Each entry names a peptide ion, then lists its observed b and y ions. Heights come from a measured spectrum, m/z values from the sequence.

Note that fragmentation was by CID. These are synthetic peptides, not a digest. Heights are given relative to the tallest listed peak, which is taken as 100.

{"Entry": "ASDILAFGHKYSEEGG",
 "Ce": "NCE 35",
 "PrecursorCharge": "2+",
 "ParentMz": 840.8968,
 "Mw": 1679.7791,
 "mz": [262.103, 274.103, 387.187, 391.146, 478.178, 482.212, 500.271, 571.309, 591.265, 602.311, 641.241, 645.828, 647.807, 704.349, 710.349, 718.377, 761.862, 769.336, 774.870, 775.398, 803.381, 805.378, 906.395, 912.457, 963.417, 1040.552, 1110.485, 1181.522, 1203.616, 1290.648, 1294.606, 1407.690, 1419.690, 1548.733, 1609.749],
 "intensity": [5, 8, 23, 2, 8, 12, 14, 24, 7, 11, 11, 8, 16, 47, 45, 25, 23, 42, 100, 100, 40, 25, 34, 28, 76, 30, 55, 51, 15, 8, 25, 2, 8, 1, 1],
 "ann": ["y3", "b3", "b4", "y4", "y5", "y9^2", "b5", "b6", "y11^2", "b11^2", "y6", "b12^2", "y12^2", "y13^2", "b13^2", "b7", "y14^2", "y7", "b14^2", "b8", "b15^2", "y15^2", "y8", "b9", "y9", "b10", "y10", "y11", "b11", "b12", "y12", "y13", "b13", "b14", "y15"]}

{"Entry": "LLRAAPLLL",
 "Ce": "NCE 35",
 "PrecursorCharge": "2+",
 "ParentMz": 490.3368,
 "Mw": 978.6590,
 "mz": [227.175, 245.186, 263.179, 311.705, 358.270, 368.247, 377.253, 383.277, 424.789, 433.795, 454.314, 455.323, 525.351, 526.360, 597.397, 622.404, 735.488, 753.498, 848.572, 866.582],
 "intensity": [1, 5, 1, 1, 1, 7, 1, 1, 100, 1, 1, 9, 10, 2, 1, 1, 18, 1, 11, 1],
 "ann": ["b2", "y2", "b5^2", "b6^2", "y3", "b7^2", "y7^2", "b3", "b8^2", "y8^2", "b4", "y4", "b5", "y5", "y6", "b6", "b7", "y7", "b8", "y8"]}

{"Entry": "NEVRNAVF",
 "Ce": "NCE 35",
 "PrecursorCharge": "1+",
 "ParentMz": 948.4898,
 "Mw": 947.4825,
 "mz": [336.192, 343.161, 450.235, 499.262, 606.336, 613.305, 684.342, 705.404, 783.411, 834.447],
 "intensity": [1, 2, 1, 8, 3, 5, 6, 100, 25, 1],
 "ann": ["y3", "b3", "y4", "b4", "y5", "b5", "b6", "y6", "b7", "y7"]}

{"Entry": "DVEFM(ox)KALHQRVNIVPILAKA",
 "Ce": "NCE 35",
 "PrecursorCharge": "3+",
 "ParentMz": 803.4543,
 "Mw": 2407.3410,
 "mz": [258.181, 289.187, 344.145, 356.242, 402.271, 419.194, 491.214, 515.355, 519.340, 544.266, 597.390, 608.295, 612.408, 638.249, 661.419, 686.346, 711.476, 729.949, 766.344, 786.491, 792.901, 822.009, 824.560, 837.381, 886.057, 898.977, 938.603, 947.504, 950.465, 959.575, 1004.046, 1033.109, 1037.672, 1060.588, 1087.524, 1096.106, 1097.630, 1160.154, 1193.773, 1215.583, 1321.831, 1371.684, 1458.890, 1470.752, 1697.879, 1796.948],
 "intensity": [1, 2, 1, 1, 2, 1, 1, 2, 1, 2, 4, 1, 9, 4, 5, 12, 34, 9, 4, 20, 3, 9, 2, 4, 8, 48, 3, 4, 6, 8, 33, 8, 4, 44, 15, 100, 39, 1, 2, 1, 1, 1, 1, 1, 1, 1],
 "ann": ["y5^2", "y3", "b3", "y7^2", "y4", "b7^2", "b4", "y5", "y10^2", "b9^2", "y11^2", "b10^2", "y6", "b5", "y12^2", "b11^2", "y7", "y13^2", "b6", "y14^2", "b13^2", "y15^2", "y8", "b7", "y16^2", "b15^2", "y9", "b16^2", "b8", "y17^2", "b17^2", "y18^2", "y10", "b18^2", "b9", "b19^2", "y19^2", "b20^2", "y11", "b10", "y12", "b11", "y13", "b12", "b14", "b15"]}

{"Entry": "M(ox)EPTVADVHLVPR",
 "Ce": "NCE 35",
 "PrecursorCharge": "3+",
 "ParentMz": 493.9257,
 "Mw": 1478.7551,
 "mz": [175.119, 186.124, 272.172, 277.085, 311.195, 360.729, 371.240, 374.138, 418.243, 453.761, 475.186, 484.324, 503.296, 553.819, 555.268, 574.254, 602.346, 604.803, 621.383, 645.291, 653.329, 666.867, 720.452, 760.318, 835.478, 859.387, 906.516, 1005.584, 1106.632],
 "intensity": [2, 1, 2, 11, 3, 20, 4, 26, 2, 5, 100, 10, 1, 3, 2, 8, 97, 1, 1, 1, 1, 5, 2, 4, 1, 1, 1, 1, 1],
 "ann": ["y1", "y3^2", "y2", "b2", "y5^2", "y6^2", "y3", "b3", "y7^2", "y8^2", "b4", "y4", "y9^2", "y10^2", "b10^2", "b5", "y11^2", "b11^2", "y5", "b6", "b12^2", "y12^2", "y6", "b7", "y7", "b8", "y8", "y9", "y10"]}

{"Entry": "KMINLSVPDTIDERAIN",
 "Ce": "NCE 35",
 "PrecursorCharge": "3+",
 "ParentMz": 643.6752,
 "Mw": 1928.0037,
 "mz": [187.117, 237.145, 244.138, 246.145, 260.143, 317.182, 344.197, 359.180, 373.227, 393.731, 442.257, 466.246, 473.283, 487.270, 523.759, 550.294, 572.286, 600.354, 602.326, 606.836, 621.820, 664.350, 665.336, 687.386, 717.353, 728.871, 786.454, 806.922, 830.437, 835.441, 842.440, 883.507, 898.982, 900.962, 931.484, 998.534, 1046.511, 1099.582, 1143.564, 1212.666, 1242.632, 1327.693, 1329.664],
 "intensity": [1, 1, 1, 2, 2, 1, 1, 1, 1, 1, 1, 1, 2, 2, 1, 3, 22, 6, 3, 10, 10, 1, 1, 2, 15, 1, 14, 4, 2, 1, 22, 1, 100, 4, 1, 1, 1, 2, 1, 1, 1, 1, 1],
 "ann": ["b3^2", "y4^2", "b4^2", "y2", "b2", "y3", "b6^2", "y6^2", "b3", "b7^2", "b8^2", "y8^2", "y4", "b4", "y9^2", "b10^2", "y10^2", "b5", "y5", "b11^2", "y11^2", "b12^2", "y12^2", "b6", "y6", "b13^2", "b7", "b14^2", "y7", "y15^2", "b15^2", "b8", "b16^2", "y16^2", "y8", "b9", "y9", "b10", "y10", "b11", "y11", "b12", "y12"]}

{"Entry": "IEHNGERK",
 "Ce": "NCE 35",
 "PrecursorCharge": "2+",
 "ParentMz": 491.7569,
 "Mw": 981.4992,
 "mz": [147.113, 243.134, 245.143, 276.132, 302.164, 303.214, 370.694, 380.193, 418.704, 432.257, 435.215, 494.236, 551.257, 603.321, 680.300, 740.380, 836.401, 869.422],
 "intensity": [1, 4, 1, 11, 1, 4, 43, 3, 3, 1, 9, 1, 1, 9, 4, 10, 100, 1],
 "ann": ["y1", "b2", "y4^2", "b5^2", "y5^2", "y2", "y6^2", "b3", "b7^2", "y3", "y7^2", "b4", "b5", "y5", "b6", "y6", "b7", "y7"]}

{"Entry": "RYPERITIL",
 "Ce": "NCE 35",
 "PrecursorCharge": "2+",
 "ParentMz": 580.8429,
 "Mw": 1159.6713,
 "mz": [245.186, 308.213, 320.172, 346.234, 351.688, 417.224, 421.261, 458.754, 502.792, 515.296, 546.267, 615.419, 702.368, 744.461, 815.452, 841.514, 916.500, 1004.578, 1029.584],
 "intensity": [7, 1, 7, 1, 18, 1, 5, 57, 7, 100, 31, 26, 1, 1, 1, 36, 10, 27, 7],
 "ann": ["y2", "y5^2", "b2", "y3", "b5^2", "b3", "y7^2", "b7^2", "y8^2", "b8^2", "b4", "y5", "b5", "y6", "b6", "y7", "b7", "y8", "b8"]}